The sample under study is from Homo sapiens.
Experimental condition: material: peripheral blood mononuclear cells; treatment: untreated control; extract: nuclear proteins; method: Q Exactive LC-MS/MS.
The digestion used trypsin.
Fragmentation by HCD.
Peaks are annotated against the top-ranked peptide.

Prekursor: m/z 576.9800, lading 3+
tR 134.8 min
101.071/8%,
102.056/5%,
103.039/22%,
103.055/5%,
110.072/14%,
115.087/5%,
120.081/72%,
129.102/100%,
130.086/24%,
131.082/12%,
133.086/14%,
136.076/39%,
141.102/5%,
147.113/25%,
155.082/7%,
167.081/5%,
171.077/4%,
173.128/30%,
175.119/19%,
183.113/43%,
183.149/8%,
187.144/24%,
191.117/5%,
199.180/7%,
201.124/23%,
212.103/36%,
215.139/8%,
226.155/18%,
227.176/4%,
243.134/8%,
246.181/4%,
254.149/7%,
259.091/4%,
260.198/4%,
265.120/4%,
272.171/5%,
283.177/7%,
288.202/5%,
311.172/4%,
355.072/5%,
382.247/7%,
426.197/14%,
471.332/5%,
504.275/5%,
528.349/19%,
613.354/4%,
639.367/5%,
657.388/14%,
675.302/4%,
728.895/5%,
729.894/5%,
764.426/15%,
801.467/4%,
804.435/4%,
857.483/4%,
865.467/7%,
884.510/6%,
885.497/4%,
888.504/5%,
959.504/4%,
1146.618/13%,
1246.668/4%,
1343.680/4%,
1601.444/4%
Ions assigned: [(147.113, "y1"), (246.181, "y2"), (471.332, "y4"), (528.349, "y5"), (657.388, "y6"), (884.510, "y8"), (1146.618, "y10"), (728.895, "y13 2+"), (764.426, "y14 2+"), (201.124, "b2"), (129.102, "y1-H2O"), (130.086, "y1-NH3"), (183.113, "b2-H2O"), (254.149, "b3-H2O"), (173.128, "a2"), (283.177, "internal GPK"), (311.172, "internal PNV"), (382.247, "internal GPKV"), (426.197, "internal PNVD"), (102.056, "imm E"), (120.081, "imm F")]
Best candidate: ISAPNVDFNLEGPKVK as its M+1 isotope 0.85 or ISAPN(+0.98)VDFNLEGPKVK 0.05
Mods: none
Calculated mass: 1726.9254 Da
Share of listed intensity explained: 54%
Protein match: Neuroblast differentiation-associated protein AHNAK (AHNAK, Q09666)
Taxon: Homo sapiens
Measured neutral mass: 1727.918 Da (M+1 peak)